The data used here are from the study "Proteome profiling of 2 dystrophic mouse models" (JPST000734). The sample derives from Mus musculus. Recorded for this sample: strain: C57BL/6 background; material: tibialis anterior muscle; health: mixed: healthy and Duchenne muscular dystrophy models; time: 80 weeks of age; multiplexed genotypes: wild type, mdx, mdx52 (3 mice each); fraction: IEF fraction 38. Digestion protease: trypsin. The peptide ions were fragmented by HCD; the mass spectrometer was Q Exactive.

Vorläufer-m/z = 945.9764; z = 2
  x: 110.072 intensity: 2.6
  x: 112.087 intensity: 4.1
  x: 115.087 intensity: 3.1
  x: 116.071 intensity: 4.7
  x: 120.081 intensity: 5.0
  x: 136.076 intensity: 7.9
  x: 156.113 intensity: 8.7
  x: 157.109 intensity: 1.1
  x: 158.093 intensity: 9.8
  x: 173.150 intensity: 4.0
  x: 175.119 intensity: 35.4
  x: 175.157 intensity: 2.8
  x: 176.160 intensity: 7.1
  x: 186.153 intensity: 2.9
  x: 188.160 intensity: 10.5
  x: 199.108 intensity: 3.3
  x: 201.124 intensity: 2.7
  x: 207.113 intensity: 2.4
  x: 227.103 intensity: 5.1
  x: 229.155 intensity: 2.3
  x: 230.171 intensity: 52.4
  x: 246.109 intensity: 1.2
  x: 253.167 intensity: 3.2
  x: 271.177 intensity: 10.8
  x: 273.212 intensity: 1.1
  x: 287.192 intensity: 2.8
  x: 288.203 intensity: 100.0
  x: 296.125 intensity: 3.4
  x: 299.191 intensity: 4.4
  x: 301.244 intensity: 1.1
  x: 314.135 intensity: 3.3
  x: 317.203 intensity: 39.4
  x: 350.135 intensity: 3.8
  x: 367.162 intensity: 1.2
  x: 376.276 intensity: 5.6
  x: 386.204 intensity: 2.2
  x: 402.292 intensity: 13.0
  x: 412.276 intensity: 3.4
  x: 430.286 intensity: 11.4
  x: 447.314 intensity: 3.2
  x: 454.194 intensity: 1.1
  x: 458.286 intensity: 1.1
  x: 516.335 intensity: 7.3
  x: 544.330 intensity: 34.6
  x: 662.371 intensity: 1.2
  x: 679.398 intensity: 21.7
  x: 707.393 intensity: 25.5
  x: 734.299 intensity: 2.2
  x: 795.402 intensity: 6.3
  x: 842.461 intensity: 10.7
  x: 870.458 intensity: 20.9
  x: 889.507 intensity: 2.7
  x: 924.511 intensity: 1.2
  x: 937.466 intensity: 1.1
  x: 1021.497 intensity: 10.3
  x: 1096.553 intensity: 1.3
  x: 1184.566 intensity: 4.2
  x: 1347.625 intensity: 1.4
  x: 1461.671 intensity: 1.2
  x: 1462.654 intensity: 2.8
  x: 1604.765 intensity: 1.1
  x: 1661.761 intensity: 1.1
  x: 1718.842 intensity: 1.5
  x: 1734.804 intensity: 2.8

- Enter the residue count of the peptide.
  Length: 14 residues.

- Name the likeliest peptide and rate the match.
  (tmt)-SINYYPESASFDLR
Confidence: near certain, 99%

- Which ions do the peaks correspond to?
  m/z 288.203: y2
m/z 230.171: tag ion
m/z 317.203: b1
m/z 175.119: y1
m/z 544.330: b3
m/z 707.393: b4
m/z 679.398: a4
m/z 870.458: b5
m/z 402.292: a2
m/z 430.286: b2
m/z 271.177: y2-NH3
m/z 842.461: a5
m/z 1021.497: y9
m/z 158.093: y1-NH3
m/z 136.076: imm Y
m/z 516.335: a3
m/z 795.402: y7
m/z 227.103: PE internal
m/z 120.081: imm F
m/z 1184.566: y10
m/z 112.087: imm R-NH3
m/z 350.135: SFD internal
m/z 296.125: PES-H2O internal
m/z 412.276: b2-H2O
m/z 314.135: PES internal
m/z 199.108: PE-CO internal
m/z 386.204: y3-NH3
m/z 1347.625: y11
m/z 1096.553: b7
m/z 246.109: SAS internal
m/z 1461.671: y12
m/z 157.109: y1-H2O
m/z 937.466: precursor-NH3++

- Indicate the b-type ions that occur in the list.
  b1, b2, b3, b4, b5 and b7.